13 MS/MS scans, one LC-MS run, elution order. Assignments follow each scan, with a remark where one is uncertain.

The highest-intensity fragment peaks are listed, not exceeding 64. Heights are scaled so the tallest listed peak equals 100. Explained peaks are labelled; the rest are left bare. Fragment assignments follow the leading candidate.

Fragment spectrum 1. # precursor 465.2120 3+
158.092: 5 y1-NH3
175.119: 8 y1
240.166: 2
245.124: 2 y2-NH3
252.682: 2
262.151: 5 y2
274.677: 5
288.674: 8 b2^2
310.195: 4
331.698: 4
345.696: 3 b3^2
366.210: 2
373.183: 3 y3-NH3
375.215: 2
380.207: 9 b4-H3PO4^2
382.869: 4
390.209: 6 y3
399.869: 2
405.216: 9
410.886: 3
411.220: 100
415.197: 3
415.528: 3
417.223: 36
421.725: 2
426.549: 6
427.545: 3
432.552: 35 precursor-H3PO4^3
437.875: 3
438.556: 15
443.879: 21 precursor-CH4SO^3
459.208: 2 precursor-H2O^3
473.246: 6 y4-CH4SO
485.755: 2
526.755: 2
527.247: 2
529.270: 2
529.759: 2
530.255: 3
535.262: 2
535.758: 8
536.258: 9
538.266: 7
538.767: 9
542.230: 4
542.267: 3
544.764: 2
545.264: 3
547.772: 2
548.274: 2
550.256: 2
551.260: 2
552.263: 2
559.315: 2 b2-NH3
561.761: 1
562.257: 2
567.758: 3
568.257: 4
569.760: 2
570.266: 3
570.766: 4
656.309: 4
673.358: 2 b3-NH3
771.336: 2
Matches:
#1 (+304.21)-RDNS(+79.97)M(+15.99)QSR 99%

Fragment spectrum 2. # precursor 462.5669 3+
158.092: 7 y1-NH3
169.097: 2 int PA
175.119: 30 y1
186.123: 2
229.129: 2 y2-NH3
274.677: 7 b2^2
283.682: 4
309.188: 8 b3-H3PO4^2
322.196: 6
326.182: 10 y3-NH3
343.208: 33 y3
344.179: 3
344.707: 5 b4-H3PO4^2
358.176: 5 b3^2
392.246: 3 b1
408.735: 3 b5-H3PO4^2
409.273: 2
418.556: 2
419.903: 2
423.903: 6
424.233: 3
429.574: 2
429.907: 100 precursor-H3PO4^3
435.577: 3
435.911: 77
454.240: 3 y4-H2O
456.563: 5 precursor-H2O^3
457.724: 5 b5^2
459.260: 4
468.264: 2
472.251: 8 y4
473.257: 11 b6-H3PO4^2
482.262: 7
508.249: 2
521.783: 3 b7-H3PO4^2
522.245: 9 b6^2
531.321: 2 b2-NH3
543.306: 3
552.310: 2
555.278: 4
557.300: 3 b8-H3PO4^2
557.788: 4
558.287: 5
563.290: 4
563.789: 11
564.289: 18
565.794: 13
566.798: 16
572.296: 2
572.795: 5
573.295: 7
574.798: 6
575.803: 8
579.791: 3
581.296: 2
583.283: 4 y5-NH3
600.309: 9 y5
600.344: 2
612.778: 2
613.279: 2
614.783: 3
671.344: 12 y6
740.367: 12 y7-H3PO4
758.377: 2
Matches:
#1 (+304.21)-SRS(+79.97)AQEPAR 98%

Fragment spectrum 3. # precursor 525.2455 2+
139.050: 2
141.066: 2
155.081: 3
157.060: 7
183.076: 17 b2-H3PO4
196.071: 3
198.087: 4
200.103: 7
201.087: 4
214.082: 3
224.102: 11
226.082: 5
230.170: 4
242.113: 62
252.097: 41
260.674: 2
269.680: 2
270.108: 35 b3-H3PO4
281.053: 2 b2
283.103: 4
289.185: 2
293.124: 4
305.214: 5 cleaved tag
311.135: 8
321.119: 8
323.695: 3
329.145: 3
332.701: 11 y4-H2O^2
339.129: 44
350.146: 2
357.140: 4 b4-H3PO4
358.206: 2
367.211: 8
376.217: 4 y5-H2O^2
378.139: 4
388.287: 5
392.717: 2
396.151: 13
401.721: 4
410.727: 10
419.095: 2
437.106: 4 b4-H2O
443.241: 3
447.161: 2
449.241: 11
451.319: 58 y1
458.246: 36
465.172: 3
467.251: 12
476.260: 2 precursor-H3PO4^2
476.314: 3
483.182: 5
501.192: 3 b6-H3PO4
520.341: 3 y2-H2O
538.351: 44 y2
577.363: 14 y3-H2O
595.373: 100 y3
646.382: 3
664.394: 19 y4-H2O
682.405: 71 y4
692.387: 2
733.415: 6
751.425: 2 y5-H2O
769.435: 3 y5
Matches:
#1 (+42.01)-AS(+79.97)SSGSK(+304.21) 85%
#2 (+42.01)-ASS(+79.97)SGSK(+304.21) 10%

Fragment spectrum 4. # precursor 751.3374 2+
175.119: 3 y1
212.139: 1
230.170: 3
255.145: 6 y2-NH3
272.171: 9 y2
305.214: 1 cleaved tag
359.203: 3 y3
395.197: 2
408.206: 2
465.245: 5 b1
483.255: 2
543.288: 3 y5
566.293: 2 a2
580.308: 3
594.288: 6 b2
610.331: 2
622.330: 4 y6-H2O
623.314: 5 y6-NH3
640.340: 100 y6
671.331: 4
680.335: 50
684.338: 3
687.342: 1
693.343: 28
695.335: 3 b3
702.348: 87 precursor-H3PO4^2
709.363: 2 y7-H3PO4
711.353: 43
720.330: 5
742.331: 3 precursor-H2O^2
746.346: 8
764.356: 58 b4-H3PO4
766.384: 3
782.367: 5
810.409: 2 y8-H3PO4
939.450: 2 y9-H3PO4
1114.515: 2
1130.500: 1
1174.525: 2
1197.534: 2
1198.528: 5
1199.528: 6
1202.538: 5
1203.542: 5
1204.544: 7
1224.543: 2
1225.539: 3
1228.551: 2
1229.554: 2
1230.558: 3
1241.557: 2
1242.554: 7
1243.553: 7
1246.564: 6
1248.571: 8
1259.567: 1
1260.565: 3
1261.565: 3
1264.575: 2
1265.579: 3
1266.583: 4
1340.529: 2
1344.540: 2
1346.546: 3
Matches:
#1 (+304.21)-C(+57.02)ETS(+79.97)PPSSPR 99%

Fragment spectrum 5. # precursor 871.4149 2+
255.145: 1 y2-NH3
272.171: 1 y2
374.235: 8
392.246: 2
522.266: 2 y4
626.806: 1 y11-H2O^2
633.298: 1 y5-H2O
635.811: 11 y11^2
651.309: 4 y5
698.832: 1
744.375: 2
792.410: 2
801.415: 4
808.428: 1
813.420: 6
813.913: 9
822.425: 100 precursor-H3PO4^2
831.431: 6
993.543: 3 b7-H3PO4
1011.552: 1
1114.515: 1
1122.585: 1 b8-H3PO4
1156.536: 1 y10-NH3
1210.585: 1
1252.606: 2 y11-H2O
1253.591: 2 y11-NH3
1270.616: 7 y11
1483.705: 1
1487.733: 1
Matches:
#1 (+304.21)-S(+79.97)PPPGRDESYPR 90%

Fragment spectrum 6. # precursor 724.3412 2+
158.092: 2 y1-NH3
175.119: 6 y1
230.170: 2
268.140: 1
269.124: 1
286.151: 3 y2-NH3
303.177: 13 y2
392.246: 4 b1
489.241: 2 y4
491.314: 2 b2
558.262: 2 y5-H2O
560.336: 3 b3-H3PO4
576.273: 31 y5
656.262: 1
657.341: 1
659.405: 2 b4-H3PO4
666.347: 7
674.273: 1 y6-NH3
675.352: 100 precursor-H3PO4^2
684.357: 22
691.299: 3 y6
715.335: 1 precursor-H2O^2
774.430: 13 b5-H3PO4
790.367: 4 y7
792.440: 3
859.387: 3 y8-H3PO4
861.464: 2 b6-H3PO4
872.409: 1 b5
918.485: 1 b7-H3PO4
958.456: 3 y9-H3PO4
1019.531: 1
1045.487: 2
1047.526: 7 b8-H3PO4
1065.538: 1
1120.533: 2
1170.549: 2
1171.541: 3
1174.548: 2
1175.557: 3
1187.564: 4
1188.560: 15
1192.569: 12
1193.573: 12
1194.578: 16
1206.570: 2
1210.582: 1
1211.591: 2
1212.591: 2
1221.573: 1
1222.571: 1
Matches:
#1 (+304.21)-SVS(+79.97)VDSGEQR 99%

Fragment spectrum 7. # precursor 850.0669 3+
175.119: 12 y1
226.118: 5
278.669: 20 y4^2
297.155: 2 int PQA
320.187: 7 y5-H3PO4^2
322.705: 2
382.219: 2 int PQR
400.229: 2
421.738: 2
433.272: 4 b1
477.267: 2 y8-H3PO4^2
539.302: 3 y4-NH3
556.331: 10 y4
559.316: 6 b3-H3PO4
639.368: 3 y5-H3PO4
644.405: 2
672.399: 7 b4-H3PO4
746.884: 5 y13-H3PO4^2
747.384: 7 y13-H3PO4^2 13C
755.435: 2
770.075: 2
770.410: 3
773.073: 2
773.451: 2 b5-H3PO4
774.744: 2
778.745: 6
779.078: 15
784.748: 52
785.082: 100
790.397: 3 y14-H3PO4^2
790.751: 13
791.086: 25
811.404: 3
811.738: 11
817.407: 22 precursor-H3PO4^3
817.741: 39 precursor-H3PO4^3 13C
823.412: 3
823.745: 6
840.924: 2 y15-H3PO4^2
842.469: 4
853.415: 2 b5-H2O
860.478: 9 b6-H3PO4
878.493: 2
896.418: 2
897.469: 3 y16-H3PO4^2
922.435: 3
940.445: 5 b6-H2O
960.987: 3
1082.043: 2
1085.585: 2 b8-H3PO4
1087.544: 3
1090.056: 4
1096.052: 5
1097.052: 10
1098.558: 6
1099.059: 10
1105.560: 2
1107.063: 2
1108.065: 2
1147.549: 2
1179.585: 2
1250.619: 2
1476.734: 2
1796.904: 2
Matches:
#1 (+304.21)-QGS(+79.97)ITSPQANEQSVT(+79.97)PQRR 98%

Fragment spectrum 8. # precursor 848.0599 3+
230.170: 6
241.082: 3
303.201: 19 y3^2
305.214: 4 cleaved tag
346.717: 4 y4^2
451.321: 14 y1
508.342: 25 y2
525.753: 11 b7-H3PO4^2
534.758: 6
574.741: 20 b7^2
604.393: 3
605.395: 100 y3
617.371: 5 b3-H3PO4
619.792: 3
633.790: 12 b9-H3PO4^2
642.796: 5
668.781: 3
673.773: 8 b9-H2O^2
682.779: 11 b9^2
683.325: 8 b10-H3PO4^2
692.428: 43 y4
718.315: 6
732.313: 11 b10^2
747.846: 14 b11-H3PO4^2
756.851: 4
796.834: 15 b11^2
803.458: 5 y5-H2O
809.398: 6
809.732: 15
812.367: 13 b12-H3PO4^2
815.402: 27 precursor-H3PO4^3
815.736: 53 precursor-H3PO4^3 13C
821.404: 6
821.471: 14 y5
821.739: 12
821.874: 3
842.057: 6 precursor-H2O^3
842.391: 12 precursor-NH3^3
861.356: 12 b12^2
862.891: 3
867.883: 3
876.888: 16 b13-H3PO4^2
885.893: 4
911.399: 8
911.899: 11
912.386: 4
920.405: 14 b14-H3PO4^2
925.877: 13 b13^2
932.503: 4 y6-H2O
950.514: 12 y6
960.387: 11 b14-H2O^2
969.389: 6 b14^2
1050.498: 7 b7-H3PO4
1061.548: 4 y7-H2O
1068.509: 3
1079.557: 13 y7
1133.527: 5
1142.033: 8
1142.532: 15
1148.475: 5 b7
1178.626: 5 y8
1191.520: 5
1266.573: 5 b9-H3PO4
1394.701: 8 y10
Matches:
#1 (+304.21)-S(+79.97)RSTC(+57.02)GDSEVEEESPGK(+304.21) 50%
#2 (+304.21)-SRS(+79.97)TC(+57.02)GDSEVEEESPGK(+304.21) 40%
#3 (+304.21)-SRST(+79.97)C(+57.02)GDSEVEEESPGK(+304.21) 5%

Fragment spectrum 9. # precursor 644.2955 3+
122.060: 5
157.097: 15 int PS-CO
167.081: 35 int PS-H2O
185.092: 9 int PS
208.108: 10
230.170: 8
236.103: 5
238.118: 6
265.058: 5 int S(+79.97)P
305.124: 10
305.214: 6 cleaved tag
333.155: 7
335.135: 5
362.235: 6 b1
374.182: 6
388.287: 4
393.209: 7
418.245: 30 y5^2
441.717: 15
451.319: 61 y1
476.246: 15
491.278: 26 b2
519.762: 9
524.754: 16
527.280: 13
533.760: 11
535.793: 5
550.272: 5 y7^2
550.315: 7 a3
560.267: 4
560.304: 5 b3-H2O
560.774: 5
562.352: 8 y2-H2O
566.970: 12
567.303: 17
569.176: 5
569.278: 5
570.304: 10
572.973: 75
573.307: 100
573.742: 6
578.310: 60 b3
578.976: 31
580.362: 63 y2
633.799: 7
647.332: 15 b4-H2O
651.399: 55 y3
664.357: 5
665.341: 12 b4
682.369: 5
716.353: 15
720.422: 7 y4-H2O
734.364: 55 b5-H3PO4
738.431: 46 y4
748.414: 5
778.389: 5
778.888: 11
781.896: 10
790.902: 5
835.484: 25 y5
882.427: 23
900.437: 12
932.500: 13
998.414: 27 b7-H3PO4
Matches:
#1 (+304.21)-GESSS(+79.97)PS(+79.97)PSAEK(+304.21) 99%

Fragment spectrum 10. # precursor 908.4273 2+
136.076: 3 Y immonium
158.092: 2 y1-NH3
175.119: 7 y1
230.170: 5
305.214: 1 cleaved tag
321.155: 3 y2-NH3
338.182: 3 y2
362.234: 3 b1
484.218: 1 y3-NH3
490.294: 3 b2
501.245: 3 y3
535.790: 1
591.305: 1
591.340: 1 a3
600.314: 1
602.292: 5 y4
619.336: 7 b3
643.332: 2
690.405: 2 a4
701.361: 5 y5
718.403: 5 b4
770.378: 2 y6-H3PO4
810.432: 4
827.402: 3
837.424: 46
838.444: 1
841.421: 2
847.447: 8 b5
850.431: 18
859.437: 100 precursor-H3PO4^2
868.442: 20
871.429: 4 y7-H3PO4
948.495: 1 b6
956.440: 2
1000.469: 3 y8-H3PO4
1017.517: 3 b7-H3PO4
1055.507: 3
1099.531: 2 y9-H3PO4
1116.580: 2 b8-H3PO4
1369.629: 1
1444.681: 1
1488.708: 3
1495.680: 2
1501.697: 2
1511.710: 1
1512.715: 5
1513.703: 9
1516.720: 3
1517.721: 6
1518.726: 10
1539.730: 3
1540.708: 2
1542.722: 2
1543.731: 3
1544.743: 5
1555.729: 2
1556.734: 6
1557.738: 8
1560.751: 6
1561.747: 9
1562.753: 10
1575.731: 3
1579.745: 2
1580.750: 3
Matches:
#1 (+304.21)-GQEVETS(+79.97)VTYYR 99%

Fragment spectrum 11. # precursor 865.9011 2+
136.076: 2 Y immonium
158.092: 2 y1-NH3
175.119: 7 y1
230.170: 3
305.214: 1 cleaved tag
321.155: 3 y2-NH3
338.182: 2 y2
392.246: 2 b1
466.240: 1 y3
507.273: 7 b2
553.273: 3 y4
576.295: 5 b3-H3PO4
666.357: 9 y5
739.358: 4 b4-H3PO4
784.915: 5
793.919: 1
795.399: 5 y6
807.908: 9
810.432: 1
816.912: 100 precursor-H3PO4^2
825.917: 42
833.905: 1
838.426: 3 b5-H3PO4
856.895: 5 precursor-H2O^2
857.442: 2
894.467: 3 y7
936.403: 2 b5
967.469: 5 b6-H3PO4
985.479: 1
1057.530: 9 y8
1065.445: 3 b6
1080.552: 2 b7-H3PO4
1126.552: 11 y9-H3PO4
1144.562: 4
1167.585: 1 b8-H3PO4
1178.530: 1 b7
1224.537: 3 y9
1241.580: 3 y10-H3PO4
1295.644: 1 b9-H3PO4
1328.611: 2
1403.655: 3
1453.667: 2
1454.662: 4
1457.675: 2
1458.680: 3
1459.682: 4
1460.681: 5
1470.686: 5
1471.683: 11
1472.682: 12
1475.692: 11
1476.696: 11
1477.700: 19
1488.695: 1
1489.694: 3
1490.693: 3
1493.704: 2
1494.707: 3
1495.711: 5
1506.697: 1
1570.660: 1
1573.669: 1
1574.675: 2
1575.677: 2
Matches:
#1 (+304.21)-SDS(+79.97)YVELSQYR 99%

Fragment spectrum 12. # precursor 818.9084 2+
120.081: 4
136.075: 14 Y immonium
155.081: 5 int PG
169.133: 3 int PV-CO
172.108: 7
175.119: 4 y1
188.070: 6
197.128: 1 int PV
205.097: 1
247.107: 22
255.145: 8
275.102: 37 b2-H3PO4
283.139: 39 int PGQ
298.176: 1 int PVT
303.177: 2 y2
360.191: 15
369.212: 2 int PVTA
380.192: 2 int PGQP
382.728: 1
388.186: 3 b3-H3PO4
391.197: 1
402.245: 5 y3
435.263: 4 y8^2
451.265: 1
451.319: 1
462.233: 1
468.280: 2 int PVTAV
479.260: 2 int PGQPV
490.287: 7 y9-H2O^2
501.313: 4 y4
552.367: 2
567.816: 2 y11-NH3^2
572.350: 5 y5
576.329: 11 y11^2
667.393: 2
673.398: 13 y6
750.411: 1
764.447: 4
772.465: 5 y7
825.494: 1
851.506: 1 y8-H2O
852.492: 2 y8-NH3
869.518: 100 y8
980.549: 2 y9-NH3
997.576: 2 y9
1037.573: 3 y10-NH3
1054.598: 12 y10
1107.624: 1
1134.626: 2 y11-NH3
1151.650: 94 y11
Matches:
#1 (+42.01)-S(+79.97)YIPGQPVTAVVQR 99%

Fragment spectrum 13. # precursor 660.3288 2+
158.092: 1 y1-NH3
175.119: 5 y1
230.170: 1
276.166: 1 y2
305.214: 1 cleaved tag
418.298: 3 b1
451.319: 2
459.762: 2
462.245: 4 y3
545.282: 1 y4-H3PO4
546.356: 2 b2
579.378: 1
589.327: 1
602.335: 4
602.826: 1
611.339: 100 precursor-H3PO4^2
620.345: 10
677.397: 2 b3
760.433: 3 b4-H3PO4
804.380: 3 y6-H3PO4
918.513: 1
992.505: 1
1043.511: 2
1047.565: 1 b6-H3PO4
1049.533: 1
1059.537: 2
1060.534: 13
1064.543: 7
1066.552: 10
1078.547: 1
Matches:
#1 (+304.21)-IQMT(+79.97)WTR 99%

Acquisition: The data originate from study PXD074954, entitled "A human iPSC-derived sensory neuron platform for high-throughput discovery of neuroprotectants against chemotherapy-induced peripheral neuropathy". Species sampled: Homo sapiens. The study builds a human iPSC-derived sensory neuron model of paclitaxel-induced axon degeneration and screens kinase inhibitors for neuroprotection, identifying STE20 kinases (MAP4K4, MINK1, TNIK) as targets. This dataset holds the 24 high-pH reversed-phase fractions of one TMTpro 18plex phosphoproteome multiplex, in which the compared conditions are mixed within each run. Recorded for this sample: run type: fraction series; extract: Fe-NTA phosphopeptide enrichment; fraction: 7. Peptides were generated by digestion with trypsin. Run on Orbitrap Ascend, fragmented with HCD.